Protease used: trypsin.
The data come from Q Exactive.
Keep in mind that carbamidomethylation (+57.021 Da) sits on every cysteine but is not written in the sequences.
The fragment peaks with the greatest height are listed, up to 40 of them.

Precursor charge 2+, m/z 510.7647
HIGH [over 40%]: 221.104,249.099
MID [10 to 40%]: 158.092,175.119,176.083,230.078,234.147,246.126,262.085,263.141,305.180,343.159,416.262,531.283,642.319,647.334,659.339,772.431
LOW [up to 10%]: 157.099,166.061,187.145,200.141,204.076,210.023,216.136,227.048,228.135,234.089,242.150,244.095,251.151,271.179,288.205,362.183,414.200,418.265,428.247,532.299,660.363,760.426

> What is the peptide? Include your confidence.
(pyro)-QHIQDGALR (99%)

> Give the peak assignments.
249.099 -> b2 | 221.104 -> a2 | 416.262 -> y4 | 175.119 -> y1 | 659.339 -> y6 | 772.431 -> y7 | 158.092 -> y1-NH3 | 642.319 -> y6-NH3 | 531.283 -> y5 | 251.151 -> int HI | 362.183 -> b3 | 271.179 -> y2-NH3 | 244.095 -> int QD | 414.200 -> int IQDG | 288.205 -> y2 | 242.150 -> int IQ